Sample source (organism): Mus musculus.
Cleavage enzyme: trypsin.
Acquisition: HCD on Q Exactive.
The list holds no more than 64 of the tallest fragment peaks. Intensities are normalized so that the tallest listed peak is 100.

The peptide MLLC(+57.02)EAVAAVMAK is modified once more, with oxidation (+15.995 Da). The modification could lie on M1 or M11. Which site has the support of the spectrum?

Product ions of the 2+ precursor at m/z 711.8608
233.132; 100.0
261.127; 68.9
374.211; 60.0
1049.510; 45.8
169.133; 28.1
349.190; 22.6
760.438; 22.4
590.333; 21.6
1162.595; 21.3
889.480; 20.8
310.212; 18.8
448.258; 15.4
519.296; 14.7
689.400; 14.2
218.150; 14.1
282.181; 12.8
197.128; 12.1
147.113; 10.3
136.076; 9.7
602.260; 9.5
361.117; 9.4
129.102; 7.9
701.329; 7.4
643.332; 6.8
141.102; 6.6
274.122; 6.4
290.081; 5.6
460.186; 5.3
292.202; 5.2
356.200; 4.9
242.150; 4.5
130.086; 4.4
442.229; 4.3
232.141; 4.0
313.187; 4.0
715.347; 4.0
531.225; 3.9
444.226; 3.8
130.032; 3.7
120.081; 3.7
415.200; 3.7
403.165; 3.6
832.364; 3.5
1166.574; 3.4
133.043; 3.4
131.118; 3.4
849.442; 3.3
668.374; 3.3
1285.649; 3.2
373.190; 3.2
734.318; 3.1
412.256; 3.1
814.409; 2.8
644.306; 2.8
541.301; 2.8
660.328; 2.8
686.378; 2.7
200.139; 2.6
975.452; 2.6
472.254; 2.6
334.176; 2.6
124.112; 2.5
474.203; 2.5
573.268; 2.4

Take b2 at 261.127, b3 at 374.211 and y10 at 1049.510: this evidence fits M1 and not M11. The answer is M1, corresponding to M(+15.99)LLC(+57.02)EAVAAVMAK.

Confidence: 99%
Peak assignments: y1 +K at 147.113, y2 +A at 218.150, y3 +M at 349.190, y4 +V at 448.258, y5 +A at 519.296, y6 +A at 590.333, y7 +V at 689.400, y8 +A at 760.438, y9 +E at 889.480, y10 +C(+57.02) at 1049.510, y11 +L at 1162.595, b2 +M(+15.99)L at 261.127, b3 +L at 374.211, b6 +C(+57.02)EA at 734.318, y1-H2O at 129.102, y1-NH3 at 130.086, y2-H2O at 200.139, b2-CH4SO at 197.128, b3-CH4SO at 310.212, b3-H2O at 356.200, a2 at 233.132, internal AVA at 242.150, internal LC(+57.02) at 274.122, internal C(+57.02)E at 290.081, internal AVAA at 313.187, internal C(+57.02)EA at 361.117, internal AAVM at 373.190, internal LC(+57.02)E at 403.165, internal C(+57.02)EAV at 460.186, internal LC(+57.02)EA at 474.203, imm C(cam) at 133.043